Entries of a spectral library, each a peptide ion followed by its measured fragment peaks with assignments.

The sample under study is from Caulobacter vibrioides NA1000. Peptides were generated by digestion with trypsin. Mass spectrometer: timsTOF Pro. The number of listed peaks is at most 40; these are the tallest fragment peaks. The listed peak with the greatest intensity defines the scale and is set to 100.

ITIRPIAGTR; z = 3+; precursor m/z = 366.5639
214.832 <4.5> 253.165 <7.5> 300.156 <4.8> 327.214 <4.3> 333.188 <7.3>[y3] 350.219 <4.2>
371.242 <13.2>[TIR internal] 377.219 <7.4>[y7-17^2] 377.728 <9.2> 387.198 <7.4>[y4-17] 404.223 <23.2>[y4] 451.272 <5.7>
452.332 <7.7> 463.778 <5.1> 470.791 <10.2> 471.283 <8.2> 476.786 <6.8> 509.358 <6.7>
517.303 <16.7>[y5] 520.284 <4.8> 553.308 <5.3> 553.381 <7.4>[a5] 570.339 <8.3> 580.390 <8.6>
581.376 <8.5>[b5] 597.329 <12.3>[y6-17] 614.362 <100.0>[y6] 624.421 <5.0> 709.402 <4.5> 709.439 <8.4>
711.416 <6.4> 735.420 <12.0> 738.465 <5.3> 753.440 <29.6>[y7-17] 766.459 <4.4> 770.472 <9.6>
828.518 <5.0> 883.544 <14.6>[y8] 984.593 <69.4>[y9] 995.590 <8.0>
ID confidence: very high

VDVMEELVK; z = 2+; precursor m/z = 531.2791
261.090 <11.2> 303.119 <16.5> 312.226 <9.0> 351.208 <10.2> 352.209 <14.5> 359.266 <9.6>[y3]
403.146 <14.9> 418.198 <9.2> 475.175 <10.8> 488.308 <12.2>[y4] 489.203 <21.1>[VMEE internal] 522.715 <15.1>
526.302 <8.6> 533.263 <13.3> 537.293 <10.2> 547.256 <9.6> 562.098 <9.2> 572.257 <9.8>
586.259 <8.8> 593.307 <10.6> 602.289 <13.0> 604.234 <10.6> 604.288 <8.8> 605.297 <9.6>
617.351 <38.6>[y5] 672.284 <11.8> 690.337 <10.6> 702.312 <9.8> 713.383 <9.6> 718.310 <8.4>
722.449 <15.7> 748.390 <100.0>[y6] 759.402 <26.1> 760.380 <8.6> 785.449 <9.8> 837.399 <12.5>
847.453 <26.1>[y7] 850.458 <11.0> 936.485 <9.2> 962.487 <57.6>[y8]
ID confidence: very high